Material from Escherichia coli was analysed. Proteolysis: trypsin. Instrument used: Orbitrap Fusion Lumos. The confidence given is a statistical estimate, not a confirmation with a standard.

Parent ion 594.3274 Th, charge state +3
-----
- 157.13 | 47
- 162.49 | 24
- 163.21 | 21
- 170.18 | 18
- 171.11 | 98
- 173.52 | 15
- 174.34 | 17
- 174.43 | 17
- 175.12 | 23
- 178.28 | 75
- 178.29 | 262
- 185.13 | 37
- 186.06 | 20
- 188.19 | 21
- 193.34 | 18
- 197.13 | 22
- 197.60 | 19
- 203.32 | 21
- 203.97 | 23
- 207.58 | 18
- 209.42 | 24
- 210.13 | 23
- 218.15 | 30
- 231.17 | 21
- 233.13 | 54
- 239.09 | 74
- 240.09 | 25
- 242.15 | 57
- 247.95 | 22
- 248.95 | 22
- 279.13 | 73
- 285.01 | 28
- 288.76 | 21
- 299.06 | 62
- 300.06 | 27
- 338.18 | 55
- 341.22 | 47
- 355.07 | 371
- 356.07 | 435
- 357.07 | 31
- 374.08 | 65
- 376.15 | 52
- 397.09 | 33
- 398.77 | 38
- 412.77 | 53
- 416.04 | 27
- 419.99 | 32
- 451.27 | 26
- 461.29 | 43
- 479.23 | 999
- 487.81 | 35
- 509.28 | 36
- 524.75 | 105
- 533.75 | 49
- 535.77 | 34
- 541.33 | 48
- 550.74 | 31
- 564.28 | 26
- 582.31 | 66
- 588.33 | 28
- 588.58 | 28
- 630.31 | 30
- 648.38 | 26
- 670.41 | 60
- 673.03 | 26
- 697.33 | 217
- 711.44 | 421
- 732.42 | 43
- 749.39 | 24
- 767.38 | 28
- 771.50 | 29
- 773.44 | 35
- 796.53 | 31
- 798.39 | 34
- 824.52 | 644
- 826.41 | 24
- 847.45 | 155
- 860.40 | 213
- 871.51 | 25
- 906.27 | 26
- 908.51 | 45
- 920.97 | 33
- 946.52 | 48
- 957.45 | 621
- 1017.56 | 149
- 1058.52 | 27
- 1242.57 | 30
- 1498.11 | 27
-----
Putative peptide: KIGLELGLPYDMLYR - 0.99
PTMs: none
Formula: C83H133N19O22S
Monoisotopic mass: 1779.9593 Da
Mass error: +0.6 ppm
Bond coverage: 10 of 14
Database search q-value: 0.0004
Order not fixed by the main ion series: K1-E5
Explained peaks:
IG internal 171.11
y1 175.12
y2 338.18
PYD internal 376.15
b8++ 412.77
y3 451.27
b9++ 461.29
y7++ 479.23
y8++ 535.77
b5 541.33
y9++ 564.28
y4 582.31
y5 697.33
b7 711.44
a8 796.53
b8 824.52
y6 860.40
y7 957.45